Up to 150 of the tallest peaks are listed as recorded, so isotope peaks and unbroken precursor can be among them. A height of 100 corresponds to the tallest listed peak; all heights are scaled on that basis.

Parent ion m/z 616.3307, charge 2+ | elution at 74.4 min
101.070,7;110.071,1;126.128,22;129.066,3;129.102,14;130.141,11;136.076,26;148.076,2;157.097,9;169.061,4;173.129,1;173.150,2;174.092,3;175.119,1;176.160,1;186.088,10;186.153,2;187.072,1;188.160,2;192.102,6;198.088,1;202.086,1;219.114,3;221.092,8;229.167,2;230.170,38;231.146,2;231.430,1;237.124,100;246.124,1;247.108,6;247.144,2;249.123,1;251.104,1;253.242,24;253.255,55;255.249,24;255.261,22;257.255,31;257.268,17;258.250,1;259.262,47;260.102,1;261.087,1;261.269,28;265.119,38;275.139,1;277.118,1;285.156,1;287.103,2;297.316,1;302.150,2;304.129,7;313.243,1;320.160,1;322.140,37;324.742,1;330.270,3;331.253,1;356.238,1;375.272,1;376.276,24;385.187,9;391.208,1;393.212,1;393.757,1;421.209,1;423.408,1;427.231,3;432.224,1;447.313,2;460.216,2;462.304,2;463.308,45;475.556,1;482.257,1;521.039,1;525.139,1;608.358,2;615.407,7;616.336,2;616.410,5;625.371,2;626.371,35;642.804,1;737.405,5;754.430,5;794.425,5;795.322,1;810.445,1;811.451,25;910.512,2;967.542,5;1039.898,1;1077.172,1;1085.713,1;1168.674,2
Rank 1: TYGVGQYSK[TMT6plex]
How sure: 99%
Calculated monoisotopic mass: 1230.6447 Da
Precursor mass error: +1.7 ppm
Share of listed intensity explained: 58%
Protein: 26S proteasome regulatory subunit 7 (MGAL_10B022921, A0A8B6D816)
Position in protein: 37-45
Organism: Mytilus galloprovincialis
Precursor neutral mass: 1230.647 Da
Residues whose order the peaks leave open: T1-Y2
Matched peaks:
m/z 376.28: y1
m/z 463.31: y2
m/z 626.37: y3
m/z 754.43: y4
m/z 811.45: y5
m/z 910.51: y6
m/z 967.54: y7
m/z 265.12: b2
m/z 322.14: b3
m/z 421.21: b4
m/z 608.36: y3-18
m/z 737.41: y4-17
m/z 794.43: y5-17
m/z 247.11: b2-18
m/z 304.13: b3-18
m/z 460.22: b5-18
m/z 237.12: a2
m/z 393.21: a4
m/z 129.10: int. GV-28
m/z 157.10: int. GV
m/z 186.09: int. GQ
m/z 221.09: int. YG
m/z 251.10: int. YS
m/z 285.16: int. VGQ
m/z 320.16: int. YGV
m/z 101.07: immonium Q
m/z 136.08: immonium Y
m/z 230.17: tag ion
m/z 126.13: tag reporter
m/z 130.14: tag reporter

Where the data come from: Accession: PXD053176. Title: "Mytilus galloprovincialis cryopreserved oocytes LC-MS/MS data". The sample material stems from Mytilus galloprovincialis. The sample: material: oocytes; multiplexed conditions: seawater control, DMSO 1.5 M, ethylene glycol 1.5 M, each cryoprotectant with flash freezing or monitored slow freezing; fraction: 2. Enzyme: trypsin. Spectra from LTQ Orbitrap Elite.